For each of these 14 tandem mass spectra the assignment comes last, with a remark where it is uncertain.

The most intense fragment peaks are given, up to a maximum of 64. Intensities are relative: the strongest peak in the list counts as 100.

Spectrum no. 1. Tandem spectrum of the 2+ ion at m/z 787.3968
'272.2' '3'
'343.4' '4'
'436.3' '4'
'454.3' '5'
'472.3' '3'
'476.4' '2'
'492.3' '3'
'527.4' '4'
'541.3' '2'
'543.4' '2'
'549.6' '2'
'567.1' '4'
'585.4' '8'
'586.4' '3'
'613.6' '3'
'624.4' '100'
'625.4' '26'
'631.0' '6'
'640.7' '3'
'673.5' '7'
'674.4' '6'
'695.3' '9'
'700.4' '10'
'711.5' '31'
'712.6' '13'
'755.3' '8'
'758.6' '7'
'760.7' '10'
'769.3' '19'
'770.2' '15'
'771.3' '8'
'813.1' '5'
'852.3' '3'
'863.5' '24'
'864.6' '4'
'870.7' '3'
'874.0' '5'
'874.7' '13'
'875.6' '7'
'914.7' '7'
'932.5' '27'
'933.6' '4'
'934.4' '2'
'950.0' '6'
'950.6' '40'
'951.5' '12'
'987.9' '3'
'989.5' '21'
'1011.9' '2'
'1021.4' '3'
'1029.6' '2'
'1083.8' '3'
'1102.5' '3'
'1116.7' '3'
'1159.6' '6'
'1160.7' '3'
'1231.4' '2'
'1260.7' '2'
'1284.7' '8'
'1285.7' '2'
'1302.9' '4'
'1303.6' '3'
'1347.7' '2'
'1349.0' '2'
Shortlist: {"(ac)-ALSTGLDYSPPSAPR": "85%", "anything else": "15%"}
Monoisotopic mass: 1572.7784 Da
Protein's organism: Homo sapiens
Peak annotations: 272.2 is y2, 343.4 is y3, 454.3 is b5-H2O, 472.3 is b5, 527.4 is y5, 585.4 is b6, 586.4 is b6 isotope, 624.4 is y6, 625.4 is y6 isotope, 631.0 is y12++, 700.4 is b7, 711.5 is y7, 712.6 is y7 isotope, 863.5 is b8, 864.6 is b8 isotope, 874.7 is y8, 875.6 is y8 isotope, 932.5 is b9-H2O, 933.6 is b9-H2O isotope, 950.6 is b9, 951.5 is b9 isotope, 989.5 is y9, 1029.6 is b10-H2O, 1102.5 is y10, 1116.7 is a11, 1159.6 is y11, 1160.7 is y11 isotope, 1260.7 is y12, 1284.7 is b13-H2O, 1285.7 is b13-H2O isotope, 1347.7 is y13

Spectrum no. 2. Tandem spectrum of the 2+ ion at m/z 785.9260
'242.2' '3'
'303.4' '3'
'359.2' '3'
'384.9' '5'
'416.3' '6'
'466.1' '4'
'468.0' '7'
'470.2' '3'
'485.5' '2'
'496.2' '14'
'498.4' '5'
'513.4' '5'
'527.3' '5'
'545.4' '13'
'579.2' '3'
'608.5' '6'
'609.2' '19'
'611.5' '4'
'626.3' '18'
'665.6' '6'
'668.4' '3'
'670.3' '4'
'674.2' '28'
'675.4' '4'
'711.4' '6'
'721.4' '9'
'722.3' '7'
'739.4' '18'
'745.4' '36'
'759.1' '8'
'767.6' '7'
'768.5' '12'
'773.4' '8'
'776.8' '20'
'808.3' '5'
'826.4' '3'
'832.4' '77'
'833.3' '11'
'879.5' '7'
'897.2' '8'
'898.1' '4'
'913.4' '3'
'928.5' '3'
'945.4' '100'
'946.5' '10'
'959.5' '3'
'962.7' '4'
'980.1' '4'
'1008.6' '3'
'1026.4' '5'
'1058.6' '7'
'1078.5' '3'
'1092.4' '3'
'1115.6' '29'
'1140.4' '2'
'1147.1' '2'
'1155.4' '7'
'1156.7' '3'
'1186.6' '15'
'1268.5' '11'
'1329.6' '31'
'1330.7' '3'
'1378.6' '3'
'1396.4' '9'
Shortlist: {"LQE(me)AGILSAEELQR": "90%"}
Monoisotopic mass: 1569.8362 Da
Protein's organism: Homo sapiens
Peak annotations: 242.2 is b2, 416.3 is y3, 496.2 is b5-NH3, 513.4 is b5, 527.3 is y4-H2O, 545.4 is y4, 609.2 is b6-NH3, 626.3 is b6, 674.2 is y5, 675.4 is y5 isotope, 711.4 is a7, 721.4 is b7-H2O, 739.4 is b7, 745.4 is y6, 776.8 is parent-H2O++, 808.3 is b8-H2O, 826.4 is b8, 832.4 is y7, 833.3 is y7 isotope, 879.5 is b9-H2O, 945.4 is y8, 946.5 is y8 isotope, 1008.6 is b10-H2O, 1026.4 is b10, 1058.6 is y9, 1115.6 is y10, 1186.6 is y11, 1268.5 is b12, 1329.6 is y12, 1330.7 is y12 isotope

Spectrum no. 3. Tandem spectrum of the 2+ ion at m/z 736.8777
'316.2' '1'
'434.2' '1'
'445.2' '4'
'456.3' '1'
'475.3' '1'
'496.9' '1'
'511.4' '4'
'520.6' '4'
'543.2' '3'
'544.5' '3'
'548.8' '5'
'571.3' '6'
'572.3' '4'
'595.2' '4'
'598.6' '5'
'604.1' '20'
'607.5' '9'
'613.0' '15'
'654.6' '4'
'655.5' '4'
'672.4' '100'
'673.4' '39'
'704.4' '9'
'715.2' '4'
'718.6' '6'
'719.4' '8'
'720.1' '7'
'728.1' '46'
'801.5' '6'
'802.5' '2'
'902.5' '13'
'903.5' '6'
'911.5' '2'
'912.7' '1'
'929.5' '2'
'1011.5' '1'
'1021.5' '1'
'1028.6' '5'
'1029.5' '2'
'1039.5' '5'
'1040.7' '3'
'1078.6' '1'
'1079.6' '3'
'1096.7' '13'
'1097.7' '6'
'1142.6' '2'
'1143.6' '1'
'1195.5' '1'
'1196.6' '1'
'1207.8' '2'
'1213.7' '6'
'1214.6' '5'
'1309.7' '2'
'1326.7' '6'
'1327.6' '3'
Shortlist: {"TFQGHTNE(me)VNAIK": "85%", "anything else": "15%"}
Monoisotopic mass: 1471.7419 Da
Peak annotations: 434.2 is b4, 445.2 is y4, 511.4 is y9-H2O++, 543.2 is a5, 544.5 is y5, 548.8 is y10++, 571.3 is b5, 604.1 is y11-H2O++, 607.5 is b11++, 613.0 is y11++, 672.4 is b6, 673.4 is b6 isotope, 728.1 is parent-H2O++, 801.5 is y7, 802.5 is y7 isotope, 902.5 is y8, 903.5 is y8 isotope, 911.5 is b8-H2O, 912.7 is b8-H2O isotope, 929.5 is b8, 1011.5 is b9-NH3, 1028.6 is b9, 1029.5 is b9 isotope, 1039.5 is y9, 1040.7 is y9 isotope, 1079.6 is y10-NH3, 1096.7 is y10, 1097.7 is y10 isotope, 1142.6 is b10, 1143.6 is b10 isotope, 1196.6 is b11-NH3, 1213.7 is b11, 1214.6 is b11 isotope, 1309.7 is b12-NH3, 1326.7 is b12, 1327.6 is b12 isotope

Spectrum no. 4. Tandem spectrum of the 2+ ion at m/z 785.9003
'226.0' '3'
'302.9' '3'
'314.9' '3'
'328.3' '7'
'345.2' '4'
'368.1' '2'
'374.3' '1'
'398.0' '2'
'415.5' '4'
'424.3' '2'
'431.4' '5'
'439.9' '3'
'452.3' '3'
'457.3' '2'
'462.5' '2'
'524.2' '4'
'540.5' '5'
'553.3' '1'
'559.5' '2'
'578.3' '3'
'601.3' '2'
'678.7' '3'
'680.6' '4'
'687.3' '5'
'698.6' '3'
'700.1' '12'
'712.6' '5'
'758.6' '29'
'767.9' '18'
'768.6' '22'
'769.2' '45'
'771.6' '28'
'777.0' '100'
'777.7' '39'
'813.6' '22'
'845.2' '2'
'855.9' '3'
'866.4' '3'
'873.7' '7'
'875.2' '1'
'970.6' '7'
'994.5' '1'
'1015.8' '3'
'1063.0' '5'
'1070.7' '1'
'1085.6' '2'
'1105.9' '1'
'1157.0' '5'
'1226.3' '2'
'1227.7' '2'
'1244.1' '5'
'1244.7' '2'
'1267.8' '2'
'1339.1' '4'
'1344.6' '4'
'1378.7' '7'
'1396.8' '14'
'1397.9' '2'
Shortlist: {"(ac)-REEAAVDAQQQKR": "50%", "anything else": "50%"}
Peak annotations: 328.3 is b2, 431.4 is y3, 457.3 is b3, 559.5 is y4, 680.6 is b6-H2O, 698.6 is b6, 758.6 is y6, 777.0 is parent-H2O++, 813.6 is b7, 873.7 is y7, 1378.7 is b12-H2O, 1396.8 is b12, 1397.9 is b12 isotope

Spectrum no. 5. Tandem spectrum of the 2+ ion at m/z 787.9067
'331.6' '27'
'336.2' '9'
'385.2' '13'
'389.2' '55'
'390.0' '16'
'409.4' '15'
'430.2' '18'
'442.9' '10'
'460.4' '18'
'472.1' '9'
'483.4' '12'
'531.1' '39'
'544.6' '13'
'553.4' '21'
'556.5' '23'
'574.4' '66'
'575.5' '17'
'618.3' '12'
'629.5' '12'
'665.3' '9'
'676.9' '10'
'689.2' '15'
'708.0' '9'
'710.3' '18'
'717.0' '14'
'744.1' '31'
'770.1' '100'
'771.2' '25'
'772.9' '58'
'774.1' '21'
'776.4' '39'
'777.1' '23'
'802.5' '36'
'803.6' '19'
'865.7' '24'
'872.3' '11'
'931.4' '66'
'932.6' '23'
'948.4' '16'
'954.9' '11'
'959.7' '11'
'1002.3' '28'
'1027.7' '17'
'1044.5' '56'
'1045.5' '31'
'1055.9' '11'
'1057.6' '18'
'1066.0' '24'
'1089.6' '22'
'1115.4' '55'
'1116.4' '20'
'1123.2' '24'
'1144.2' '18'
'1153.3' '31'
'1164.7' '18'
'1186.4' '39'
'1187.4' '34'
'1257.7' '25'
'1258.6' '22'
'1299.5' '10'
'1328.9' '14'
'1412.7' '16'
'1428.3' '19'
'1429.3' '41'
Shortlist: {"(ac)-QFAAALEDLNEAIK": "90%"}
Monoisotopic mass: 1573.7988 Da
Protein's organism: Homo sapiens
Peak annotations: 389.2 is b3, 390.0 is b3 isotope, 460.4 is y4 or b4, 531.1 is b5, 574.4 is y5, 575.5 is y5 isotope, 629.5 is y12++, 802.5 is y7, 803.6 is y7 isotope, 931.4 is y8, 932.6 is y8 isotope, 1044.5 is y9, 1045.5 is y9 isotope, 1115.4 is y10 or b10, 1186.4 is y11, 1187.4 is y11 isotope, 1257.7 is y12, 1258.6 is y12 isotope

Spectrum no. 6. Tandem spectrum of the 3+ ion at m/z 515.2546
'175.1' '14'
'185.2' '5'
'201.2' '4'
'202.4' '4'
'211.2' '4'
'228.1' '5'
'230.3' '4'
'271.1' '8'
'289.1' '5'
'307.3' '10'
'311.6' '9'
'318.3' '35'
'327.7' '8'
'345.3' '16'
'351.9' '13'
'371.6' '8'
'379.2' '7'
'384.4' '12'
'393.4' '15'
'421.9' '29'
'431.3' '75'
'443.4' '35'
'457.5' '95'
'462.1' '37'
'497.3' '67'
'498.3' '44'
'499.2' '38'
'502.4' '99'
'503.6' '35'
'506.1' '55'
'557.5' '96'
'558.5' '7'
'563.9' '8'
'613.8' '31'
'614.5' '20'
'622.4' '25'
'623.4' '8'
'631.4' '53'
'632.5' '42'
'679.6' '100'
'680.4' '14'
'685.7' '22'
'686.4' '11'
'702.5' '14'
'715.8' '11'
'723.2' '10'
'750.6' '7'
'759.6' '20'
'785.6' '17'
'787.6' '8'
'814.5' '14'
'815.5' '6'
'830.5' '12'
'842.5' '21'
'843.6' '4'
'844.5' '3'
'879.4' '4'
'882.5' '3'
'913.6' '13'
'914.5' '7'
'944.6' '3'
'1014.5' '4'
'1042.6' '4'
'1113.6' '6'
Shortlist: {"VGGHAAEYGAEALE(me)R": "90%"}
Monoisotopic mass: 1542.7427 Da
Protein's organism: Bos taurus
Peak annotations: 175.1 is y1, 311.6 is b7++, 318.3 is y2, 351.9 is y6++, 384.4 is b8-H2O++, 393.4 is b8++, 421.9 is b9++, 431.3 is y3, 457.5 is b10++, 462.1 is y8++, 502.4 is y4, 557.5 is b12++, 613.8 is b13++, 622.4 is b7, 623.4 is b7 isotope, 631.4 is y5, 685.7 is b14++ or y13-H2O++, 702.5 is y6, 723.2 is y14++, 759.6 is y7, 785.6 is b8, 842.5 is b9, 843.6 is b9 isotope, 913.6 is b10, 914.5 is b10 isotope, 1042.6 is b11, 1113.6 is b12

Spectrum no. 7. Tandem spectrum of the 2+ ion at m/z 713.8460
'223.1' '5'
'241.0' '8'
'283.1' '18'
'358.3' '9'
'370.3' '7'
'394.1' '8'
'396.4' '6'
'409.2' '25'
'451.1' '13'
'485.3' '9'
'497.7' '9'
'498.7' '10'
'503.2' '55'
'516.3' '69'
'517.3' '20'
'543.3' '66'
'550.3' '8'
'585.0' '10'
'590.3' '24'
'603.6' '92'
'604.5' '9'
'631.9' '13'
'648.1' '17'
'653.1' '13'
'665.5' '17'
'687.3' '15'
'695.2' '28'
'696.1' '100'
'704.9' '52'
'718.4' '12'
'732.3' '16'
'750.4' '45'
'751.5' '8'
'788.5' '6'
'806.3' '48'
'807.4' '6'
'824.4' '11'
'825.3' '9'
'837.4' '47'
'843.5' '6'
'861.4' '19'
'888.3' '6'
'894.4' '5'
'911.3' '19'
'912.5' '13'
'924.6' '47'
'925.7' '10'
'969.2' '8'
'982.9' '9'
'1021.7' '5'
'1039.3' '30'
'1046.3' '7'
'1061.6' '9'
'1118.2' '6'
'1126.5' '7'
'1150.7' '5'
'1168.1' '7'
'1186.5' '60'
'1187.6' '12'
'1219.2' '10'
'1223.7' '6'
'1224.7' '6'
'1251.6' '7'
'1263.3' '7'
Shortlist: {"(+26)-LTFDSSFSPNTGK": "85%", "anything else": "15%"}
Monoisotopic mass: 1425.6776 Da
Protein's organism: Homo sapiens
Peak annotations: 223.1 is b2-H2O, 241.0 is b2, 370.3 is b3-H2O, 485.3 is b4-H2O, 503.2 is b4, 516.3 is y5, 517.3 is y5 isotope, 590.3 is b5, 603.6 is y6, 604.5 is y6 isotope, 704.9 is parent-H2O++, 750.4 is y7, 751.5 is y7 isotope, 806.3 is b7-H2O, 807.4 is b7-H2O isotope, 824.4 is b7, 837.4 is y8, 894.4 is b8-NH3, 911.3 is b8, 924.6 is y9, 925.7 is y9 isotope, 1186.5 is y11, 1187.6 is y11 isotope, 1223.7 is b11

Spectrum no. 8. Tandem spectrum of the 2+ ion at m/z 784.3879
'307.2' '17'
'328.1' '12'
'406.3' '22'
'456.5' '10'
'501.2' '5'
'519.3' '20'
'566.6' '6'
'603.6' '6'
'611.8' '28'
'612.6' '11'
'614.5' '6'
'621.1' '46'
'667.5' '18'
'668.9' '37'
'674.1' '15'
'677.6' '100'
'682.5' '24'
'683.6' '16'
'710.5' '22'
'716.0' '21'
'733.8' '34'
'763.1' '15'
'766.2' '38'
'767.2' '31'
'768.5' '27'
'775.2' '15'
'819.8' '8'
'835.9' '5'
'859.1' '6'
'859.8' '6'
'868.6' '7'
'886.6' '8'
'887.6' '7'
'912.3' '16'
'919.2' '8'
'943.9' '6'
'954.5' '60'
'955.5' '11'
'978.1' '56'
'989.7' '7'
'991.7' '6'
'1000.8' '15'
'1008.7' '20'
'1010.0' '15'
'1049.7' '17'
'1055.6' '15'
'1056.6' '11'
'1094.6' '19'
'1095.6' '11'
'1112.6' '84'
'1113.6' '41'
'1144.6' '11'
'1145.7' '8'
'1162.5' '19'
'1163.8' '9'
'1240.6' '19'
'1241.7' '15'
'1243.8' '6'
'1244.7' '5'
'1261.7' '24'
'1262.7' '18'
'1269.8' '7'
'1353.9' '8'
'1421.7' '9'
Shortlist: {"DVLQGTE(me)EYLVC(cam)K": "45%", "DVLQGTEE(me)YLVC(cam)K": "45%"}
Peak annotations for the first candidate: 307.2 is y2, 328.1 is b3, 406.3 is y3, 501.2 is y4-H2O, 519.3 is y4, 611.8 is y10-H2O++, 614.5 is b6, 621.1 is y10++, 677.6 is y11++, 682.5 is y5, 868.6 is b8-H2O, 886.6 is b8, 954.5 is y7, 955.5 is y7 isotope, 1055.6 is y8, 1056.6 is y8 isotope, 1094.6 is y9-H2O, 1095.6 is y9-H2O isotope, 1112.6 is y9, 1113.6 is y9 isotope, 1144.6 is b10-H2O, 1162.5 is b10, 1240.6 is y10, 1241.7 is y10 isotope, 1243.8 is b11-H2O, 1261.7 is b11, 1262.7 is b11 isotope, 1421.7 is b12

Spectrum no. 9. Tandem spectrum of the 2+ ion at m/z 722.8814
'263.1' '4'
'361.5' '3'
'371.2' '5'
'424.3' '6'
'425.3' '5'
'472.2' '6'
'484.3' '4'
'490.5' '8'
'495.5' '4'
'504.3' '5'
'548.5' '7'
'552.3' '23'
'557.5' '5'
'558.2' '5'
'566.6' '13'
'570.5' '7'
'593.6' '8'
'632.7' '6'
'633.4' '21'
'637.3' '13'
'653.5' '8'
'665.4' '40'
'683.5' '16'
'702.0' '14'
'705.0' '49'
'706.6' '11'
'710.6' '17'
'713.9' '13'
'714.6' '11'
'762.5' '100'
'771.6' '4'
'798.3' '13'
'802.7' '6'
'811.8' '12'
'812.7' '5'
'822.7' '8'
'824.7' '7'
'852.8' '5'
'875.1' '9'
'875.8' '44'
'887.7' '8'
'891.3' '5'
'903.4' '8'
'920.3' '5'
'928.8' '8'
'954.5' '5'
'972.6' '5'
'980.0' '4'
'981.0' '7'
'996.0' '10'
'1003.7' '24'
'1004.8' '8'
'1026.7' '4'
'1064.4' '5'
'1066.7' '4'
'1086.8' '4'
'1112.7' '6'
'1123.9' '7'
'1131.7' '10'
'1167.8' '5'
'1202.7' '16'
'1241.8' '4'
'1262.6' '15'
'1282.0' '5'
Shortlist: {"ELAQQIEE(me)ETIK": "50%", "ELAQQIEEE(me)TIK": "35%"}
Protein's organism: Homo sapiens
Peak annotations for the first candidate: 361.5 is y3, 424.3 is b4-H2O, 490.5 is y4, 552.3 is b5-H2O, 566.6 is y9++, 570.5 is b5, 633.4 is y5, 665.4 is b6-H2O, 683.5 is b6, 713.9 is parent-H2O++, 762.5 is y6, 875.8 is y7, 1003.7 is y8, 1004.8 is y8 isotope, 1066.7 is b9-H2O, 1131.7 is y9, 1167.8 is b10-H2O, 1202.7 is y10

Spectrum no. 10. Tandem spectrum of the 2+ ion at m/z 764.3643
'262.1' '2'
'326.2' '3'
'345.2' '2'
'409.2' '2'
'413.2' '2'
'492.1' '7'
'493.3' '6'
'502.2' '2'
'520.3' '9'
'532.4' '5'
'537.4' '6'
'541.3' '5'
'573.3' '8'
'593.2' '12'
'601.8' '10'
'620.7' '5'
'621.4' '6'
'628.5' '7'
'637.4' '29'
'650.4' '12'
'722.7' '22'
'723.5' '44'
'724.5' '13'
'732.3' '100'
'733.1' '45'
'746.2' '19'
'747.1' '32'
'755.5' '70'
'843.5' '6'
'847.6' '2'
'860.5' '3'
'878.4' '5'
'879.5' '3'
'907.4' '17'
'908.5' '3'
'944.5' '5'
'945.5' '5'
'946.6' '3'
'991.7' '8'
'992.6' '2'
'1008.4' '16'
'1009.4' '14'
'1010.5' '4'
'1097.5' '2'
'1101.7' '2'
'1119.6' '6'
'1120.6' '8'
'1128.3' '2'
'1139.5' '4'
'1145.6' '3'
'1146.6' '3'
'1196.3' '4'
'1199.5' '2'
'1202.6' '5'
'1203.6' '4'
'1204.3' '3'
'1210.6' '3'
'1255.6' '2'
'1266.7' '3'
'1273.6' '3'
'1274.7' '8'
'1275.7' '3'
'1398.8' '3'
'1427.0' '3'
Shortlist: {"(+26)-EVAGHTEQLQM(ox)SR": "85%", "anything else": "15%"}
Monoisotopic mass: 1526.7147 Da
Protein's organism: Homo sapiens
Peak annotations: 262.1 is y2, 326.2 is b3, 409.2 is y3, 502.2 is b5-H2O, 520.3 is b5, 537.4 is y4, 573.3 is y9++, 601.8 is y10++, 621.4 is b6, 637.4 is y11++, 650.4 is y5, 732.3 is b7-H2O, 733.1 is b7-H2O isotope, 755.5 is parent-H2O++, 860.5 is b8-H2O, 878.4 is b8, 879.5 is b8 isotope, 907.4 is y7, 908.5 is y7 isotope, 991.7 is b9, 992.6 is b9 isotope, 1008.4 is y8, 1101.7 is b10-H2O, 1119.6 is b10, 1145.6 is y9, 1146.6 is y9 isotope, 1202.6 is y10, 1203.6 is y10 isotope, 1255.6 is y11-H2O, 1266.7 is b11, 1273.6 is y11

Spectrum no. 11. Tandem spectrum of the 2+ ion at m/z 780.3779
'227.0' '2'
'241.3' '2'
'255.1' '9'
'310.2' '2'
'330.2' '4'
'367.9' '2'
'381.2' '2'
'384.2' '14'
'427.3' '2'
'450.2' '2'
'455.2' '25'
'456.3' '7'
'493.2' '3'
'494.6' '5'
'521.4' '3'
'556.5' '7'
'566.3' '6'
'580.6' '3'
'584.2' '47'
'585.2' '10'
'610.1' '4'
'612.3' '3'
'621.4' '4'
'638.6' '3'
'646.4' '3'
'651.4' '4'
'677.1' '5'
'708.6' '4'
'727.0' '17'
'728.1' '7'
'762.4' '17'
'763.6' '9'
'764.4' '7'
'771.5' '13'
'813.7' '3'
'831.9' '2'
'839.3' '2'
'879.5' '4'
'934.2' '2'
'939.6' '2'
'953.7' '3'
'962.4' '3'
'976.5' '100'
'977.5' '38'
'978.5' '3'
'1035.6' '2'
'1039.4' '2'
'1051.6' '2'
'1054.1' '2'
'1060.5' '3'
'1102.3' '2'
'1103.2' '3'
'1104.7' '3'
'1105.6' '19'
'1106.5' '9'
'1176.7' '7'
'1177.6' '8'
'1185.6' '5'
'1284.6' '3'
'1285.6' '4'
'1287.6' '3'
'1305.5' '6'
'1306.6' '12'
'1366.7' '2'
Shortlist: {"(+26)-VEEAEPEEFVVEK": "90%"}
Monoisotopic mass: 1558.7403 Da
Protein's organism: Homo sapiens
Peak annotations: 227.0 is a2, 255.1 is b2, 384.2 is b3, 455.2 is b4, 566.3 is b5-H2O, 584.2 is b5, 585.2 is b5 isotope, 621.4 is y5, 771.5 is parent-H2O++, 879.5 is y7, 976.5 is y8, 977.5 is y8 isotope, 1105.6 is y9, 1106.5 is y9 isotope, 1176.7 is y10, 1185.6 is b10, 1284.6 is b11, 1287.6 is y11-H2O, 1305.5 is y11

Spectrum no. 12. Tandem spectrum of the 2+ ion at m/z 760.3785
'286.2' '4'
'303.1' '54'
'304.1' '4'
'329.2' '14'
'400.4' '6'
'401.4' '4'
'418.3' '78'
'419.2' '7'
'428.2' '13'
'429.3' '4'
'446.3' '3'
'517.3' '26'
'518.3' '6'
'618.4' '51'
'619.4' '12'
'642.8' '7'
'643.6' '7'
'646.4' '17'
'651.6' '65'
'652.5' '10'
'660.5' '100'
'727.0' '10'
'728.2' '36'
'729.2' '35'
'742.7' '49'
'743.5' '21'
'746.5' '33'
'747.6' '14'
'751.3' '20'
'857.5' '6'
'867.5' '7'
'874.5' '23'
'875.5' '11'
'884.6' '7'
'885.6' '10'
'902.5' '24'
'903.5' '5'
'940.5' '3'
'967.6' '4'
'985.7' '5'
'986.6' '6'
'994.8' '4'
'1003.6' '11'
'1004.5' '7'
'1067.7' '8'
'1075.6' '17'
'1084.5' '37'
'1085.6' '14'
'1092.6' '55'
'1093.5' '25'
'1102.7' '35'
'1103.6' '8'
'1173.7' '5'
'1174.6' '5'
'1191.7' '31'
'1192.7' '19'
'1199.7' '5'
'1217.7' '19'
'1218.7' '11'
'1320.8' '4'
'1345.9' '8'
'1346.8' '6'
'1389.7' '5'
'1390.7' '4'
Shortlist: {"SLQVW(diox)QQTVDQR": "90%"}
Monoisotopic mass: 1518.7427 Da
Protein's organism: Homo sapiens
Peak annotations: 286.2 is y2-NH3, 303.1 is y2, 329.2 is b3, 400.4 is a4, 418.3 is y3, 419.2 is y3 isotope, 428.2 is b4, 429.3 is b4 isotope, 517.3 is y4, 518.3 is y4 isotope, 618.4 is y5, 619.4 is y5 isotope, 646.4 is b5, 660.5 is y10++, 746.5 is y6, 747.6 is y6 isotope, 751.3 is parent-H2O++, 857.5 is y7-NH3, 874.5 is y7, 875.5 is y7 isotope, 902.5 is b7, 903.5 is b7 isotope, 985.7 is b8-H2O, 986.6 is b8-NH3, 1003.6 is b8, 1004.5 is b8 isotope, 1075.6 is y8-NH3, 1084.5 is b9-H2O, 1092.6 is y8, 1093.5 is y8 isotope, 1102.7 is b9, 1103.6 is b9 isotope, 1173.7 is y9-H2O, 1174.6 is y9-NH3, 1191.7 is y9, 1192.7 is y9 isotope, 1199.7 is b10-H2O, 1217.7 is b10, 1218.7 is b10 isotope

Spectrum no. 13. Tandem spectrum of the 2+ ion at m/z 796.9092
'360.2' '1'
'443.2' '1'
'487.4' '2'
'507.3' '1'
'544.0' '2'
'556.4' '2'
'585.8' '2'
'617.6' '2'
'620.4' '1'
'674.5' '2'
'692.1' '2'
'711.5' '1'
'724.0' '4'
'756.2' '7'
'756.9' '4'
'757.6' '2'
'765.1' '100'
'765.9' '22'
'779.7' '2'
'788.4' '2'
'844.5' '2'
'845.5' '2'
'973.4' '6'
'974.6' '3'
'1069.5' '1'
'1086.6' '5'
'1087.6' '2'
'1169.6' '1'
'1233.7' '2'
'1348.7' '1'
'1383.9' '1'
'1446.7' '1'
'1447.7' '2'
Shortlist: {"(+26)-QLREYQELM(ox)NVK": "35%", "anything else": "65%"}
Peak annotations: 360.2 is y3, 487.4 is b7++, 507.3 is y4, 620.4 is y5, 724.0 is b11++, 844.5 is b6, 845.5 is b6 isotope, 973.4 is b7, 974.6 is b7 isotope, 1086.6 is b8, 1087.6 is b8 isotope, 1233.7 is b9, 1446.7 is b11, 1447.7 is b11 isotope

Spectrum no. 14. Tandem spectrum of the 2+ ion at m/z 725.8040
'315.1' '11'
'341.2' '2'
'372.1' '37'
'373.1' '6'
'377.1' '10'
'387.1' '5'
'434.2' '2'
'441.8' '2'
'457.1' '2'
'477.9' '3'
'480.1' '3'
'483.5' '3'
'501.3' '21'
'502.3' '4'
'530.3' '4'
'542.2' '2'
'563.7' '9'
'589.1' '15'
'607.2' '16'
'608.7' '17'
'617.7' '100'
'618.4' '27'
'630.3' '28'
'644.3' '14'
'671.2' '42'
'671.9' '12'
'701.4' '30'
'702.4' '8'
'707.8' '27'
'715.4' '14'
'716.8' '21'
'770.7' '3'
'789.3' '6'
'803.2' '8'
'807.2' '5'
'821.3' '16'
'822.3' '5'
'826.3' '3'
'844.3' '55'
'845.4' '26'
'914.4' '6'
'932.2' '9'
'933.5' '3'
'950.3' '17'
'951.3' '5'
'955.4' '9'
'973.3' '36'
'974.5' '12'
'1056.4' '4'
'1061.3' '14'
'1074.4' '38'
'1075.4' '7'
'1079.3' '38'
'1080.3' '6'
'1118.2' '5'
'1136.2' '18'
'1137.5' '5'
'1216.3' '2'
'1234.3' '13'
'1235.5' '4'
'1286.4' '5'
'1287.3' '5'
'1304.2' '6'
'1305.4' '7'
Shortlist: {"SEC(cam)TEEAE(me)EGPAK": "50%", "SEC(cam)TEE(me)AEEGPAK": "40%"}
Protein's organism: Homo sapiens
Peak annotations for the first candidate: 315.1 is y3, 372.1 is y4, 373.1 is y4 isotope, 377.1 is b3, 501.3 is y5, 502.3 is y5 isotope, 589.1 is b5-H2O, 607.2 is b5, 608.7 is y11-H2O++, 617.7 is y11++, 644.3 is y6, 715.4 is y7, 716.8 is parent-H2O++, 789.3 is b7-H2O, 807.2 is b7, 826.3 is y8-H2O, 844.3 is y8, 845.4 is y8 isotope, 932.2 is b8-H2O, 950.3 is b8, 951.3 is b8 isotope, 955.4 is y9-H2O, 973.3 is y9, 1056.4 is y10-H2O, 1061.3 is b9-H2O, 1074.4 is y10, 1075.4 is y10 isotope, 1079.3 is b9, 1080.3 is b9 isotope, 1118.2 is b10-H2O, 1136.2 is b10, 1234.3 is y11, 1235.5 is y11 isotope, 1286.4 is b12-H2O, 1287.3 is b12-H2O isotope, 1304.2 is b12

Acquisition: Species: Homo sapiens. Protease for the digest: trypsin. MS2 resolution: low (0.5 m/z tolerance).